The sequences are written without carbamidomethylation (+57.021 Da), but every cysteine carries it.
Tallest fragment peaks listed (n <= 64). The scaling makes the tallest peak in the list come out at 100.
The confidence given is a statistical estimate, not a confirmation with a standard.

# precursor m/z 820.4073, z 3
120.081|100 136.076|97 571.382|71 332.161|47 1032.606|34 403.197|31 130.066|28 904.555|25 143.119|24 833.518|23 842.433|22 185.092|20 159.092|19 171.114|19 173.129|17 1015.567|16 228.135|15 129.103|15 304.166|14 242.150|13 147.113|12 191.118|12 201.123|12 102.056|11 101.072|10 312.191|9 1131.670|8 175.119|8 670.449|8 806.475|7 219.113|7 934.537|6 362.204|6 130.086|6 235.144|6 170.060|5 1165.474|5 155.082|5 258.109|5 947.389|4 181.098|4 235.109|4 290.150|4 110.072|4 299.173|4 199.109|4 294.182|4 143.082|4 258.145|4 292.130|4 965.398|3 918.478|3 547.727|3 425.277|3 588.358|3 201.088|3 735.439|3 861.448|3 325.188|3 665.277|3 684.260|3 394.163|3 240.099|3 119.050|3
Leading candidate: WENAAETYEAYVQAYVPTLLK (strong)
Mods: none
Formula: C115H167N25O35
Calculated monoisotopic mass: 2458.2056 Da
Share of listed intensity explained: 45%
Taxon: Trypanosoma brucei
Measured neutral mass: 2458.200 Da
Order taken from the database: W1-Y8, E9-A10, P17-L20
Ions assigned:
120.081|100 [?] 136.076|97 [immonium Y] 571.382|71 [y5] 332.161|47 [?] 1032.606|34 [y9] 403.197|31 [?] 130.066|28 [?] 904.555|25 [y8] 143.119|24 [?] 833.518|23 [y7] 842.433|22 [?] 185.092|20 [?] 159.092|19 [immonium W] 171.114|19 [?] 173.129|17 [?] 1015.567|16 [y9-NH3] 228.135|15 [?] 129.103|15 [y1-H2O] 304.166|14 [?] 242.150|13 [?] 147.113|12 [y1] 191.118|12 [?] 201.123|12 [?] 102.056|11 [immonium E] 101.072|10 [immonium Q] 312.191|9 [PTL internal] 1131.670|8 [y10] 175.119|8 [?] 670.449|8 [y6] 806.475|7 [?] 219.113|7 [?] 934.537|6 [?] 362.204|6 [?] 130.086|6 [y1-NH3] 235.144|6 [?] 170.060|5 [?] 1165.474|5 [b10] 155.082|5 [?] 258.109|5 [?] 947.389|4 [b8-H2O] 181.098|4 [?] 235.109|4 [?] 290.150|4 [?] 110.072|4 [?] 299.173|4 [VQA internal] 199.109|4 [?] 294.182|4 [PTL-H2O internal] 143.082|4 [?] 258.145|4 [?] 292.130|4 [?] 965.398|3 [b8] 918.478|3 [?] 547.727|3 [?] 425.277|3 [PTLL internal] 588.358|3 [?] 201.088|3 [?] 735.439|3 [?] 861.448|3 [?] 325.188|3 [?] 665.277|3 [?] 684.260|3 [b6-NH3] 394.163|3 [ETY internal] 240.099|3 [?] 119.050|3 [?]

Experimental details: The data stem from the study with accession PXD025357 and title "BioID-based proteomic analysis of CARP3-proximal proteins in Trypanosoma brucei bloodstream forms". Material from Trypanosoma brucei was analysed. The digest was prepared with trypsin. Measured on Q Exactive. Processing: isotope clusters collapsed and converted to charge 1; other peaks left as measured.